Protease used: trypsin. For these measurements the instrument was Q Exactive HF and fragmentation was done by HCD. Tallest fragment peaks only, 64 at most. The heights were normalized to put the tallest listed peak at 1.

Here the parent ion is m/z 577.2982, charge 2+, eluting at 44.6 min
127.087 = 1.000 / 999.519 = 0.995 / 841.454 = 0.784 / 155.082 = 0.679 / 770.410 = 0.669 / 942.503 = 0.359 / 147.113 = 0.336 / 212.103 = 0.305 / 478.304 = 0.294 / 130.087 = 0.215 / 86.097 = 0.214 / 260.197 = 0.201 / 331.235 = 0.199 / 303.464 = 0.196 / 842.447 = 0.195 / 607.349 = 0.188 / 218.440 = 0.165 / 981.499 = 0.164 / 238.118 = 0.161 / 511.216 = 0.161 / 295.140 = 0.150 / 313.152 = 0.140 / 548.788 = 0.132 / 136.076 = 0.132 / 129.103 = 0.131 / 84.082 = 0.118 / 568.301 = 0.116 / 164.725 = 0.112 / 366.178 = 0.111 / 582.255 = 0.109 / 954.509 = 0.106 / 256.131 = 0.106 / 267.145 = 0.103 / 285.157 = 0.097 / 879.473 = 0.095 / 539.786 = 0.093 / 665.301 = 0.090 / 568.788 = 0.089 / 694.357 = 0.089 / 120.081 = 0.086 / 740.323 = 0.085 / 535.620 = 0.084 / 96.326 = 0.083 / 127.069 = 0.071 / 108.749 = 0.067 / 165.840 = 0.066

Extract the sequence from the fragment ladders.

Precursor m/z = 577.2982, charge = 2+, neutral mass = 1152.582 Da.

With water plus a proton (19.018) as the starting point, the y ladder from the C-terminus reads:
y1 147.113: +128.095 = K
y2 260.197: +113.084 = L/I
y3 331.235: +71.038 = A
y4 478.304: +147.069 = F
y5 607.349: +129.045 = E
y6 770.410: +163.061 = Y
y7 841.454: +71.044 = A
y8 942.503: +101.049 = T
y9 999.519: +57.016 = G
From the final y ion to the whole peptide (MH+): 154.07 = a gap consistent with G + P

Stepping through the b ions from the N-terminus, beginning from a proton (1.007):
b2 155.082: +154.075 = a gap consistent with G + P
b3 212.103: +57.021 = G
b4 313.152: +101.049 = T

That gives {154.075}GTAYEFALK; these steps do not settle the rest. Mass does not tell L from I, so L stands for either.

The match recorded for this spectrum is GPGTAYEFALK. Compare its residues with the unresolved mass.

GP weighs 154.074, for the gap of 154.075.
Whole peptide: calculated 1152.582 Da, measured 1152.582.

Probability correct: 99%
Peak identities: Imm-K-NH3 = 84.082 | Imm-L/I = 86.097 | Imm-F = 120.081 | a2 = 127.087 | y1-H2O = 129.103 | y1-NH3 = 130.087 | Imm-Y = 136.076 | y1 = 147.113 | b2 = 155.082 | b3 = 212.103 | PGT-H2O internal = 238.118 | PGT internal = 256.131 | y2 = 260.197 | a4 = 285.157 | b4-H2O = 295.140 | b4 = 313.152 | y3 = 331.235 | b5-H2O = 366.178 | y4 = 478.304 | AYEF internal = 511.216 | y10-H2O++ = 539.786 | y10++ = 548.788 | precursor-H2O++ = 568.301 | precursor-NH3++ = 568.788 | y5 = 607.349 | y6 = 770.410 | y7 = 841.454 | y8 = 942.503 | y9-H2O = 981.499 | y9 = 999.519